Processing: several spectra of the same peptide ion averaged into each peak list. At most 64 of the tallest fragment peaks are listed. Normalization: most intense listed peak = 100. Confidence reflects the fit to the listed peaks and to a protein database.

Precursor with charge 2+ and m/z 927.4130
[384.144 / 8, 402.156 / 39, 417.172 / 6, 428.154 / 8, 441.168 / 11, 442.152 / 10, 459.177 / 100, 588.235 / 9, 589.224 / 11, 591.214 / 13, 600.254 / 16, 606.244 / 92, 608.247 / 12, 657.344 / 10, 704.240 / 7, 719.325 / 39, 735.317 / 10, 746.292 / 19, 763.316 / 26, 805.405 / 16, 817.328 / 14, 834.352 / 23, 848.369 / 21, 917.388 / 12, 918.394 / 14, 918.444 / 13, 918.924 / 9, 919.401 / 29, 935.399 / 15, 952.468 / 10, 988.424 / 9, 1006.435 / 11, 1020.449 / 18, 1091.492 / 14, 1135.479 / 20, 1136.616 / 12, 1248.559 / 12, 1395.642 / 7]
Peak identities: y4 (402.156); y5 +G (459.177); y6 +F (606.244); y7 +I (719.325); y8 +E (848.369); y9 +A (919.401); y10 +T (1020.449); y11 +A (1091.492); b6 (600.254); b7 +Y (763.316); b8 +A (834.352); b9 +T (935.399); b10 +A (1006.435); b11 +E (1135.479); b12 +I (1248.559); y4-H2O (384.144); y5-H2O (441.168); y5-NH3 (442.152); y6-H2O (588.235); y6-NH3 (589.224); b7-NH3 (746.292); b8-NH3 (817.328); b9-H2O (917.388); b10-H2O (988.424); a7 (735.317); parent-H2O++ (918.394); internal FGPD (417.172)
Top hit: LNADDAYATAEIFGPDGN (99%)
Mods: none | Chemical formula: C80H116N20O31 | Calculated mass: 1852.8115 Da | Cleavages seen: 9 of 17

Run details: The sample under study is from Zea mays. MS/MS fragmentation: CID.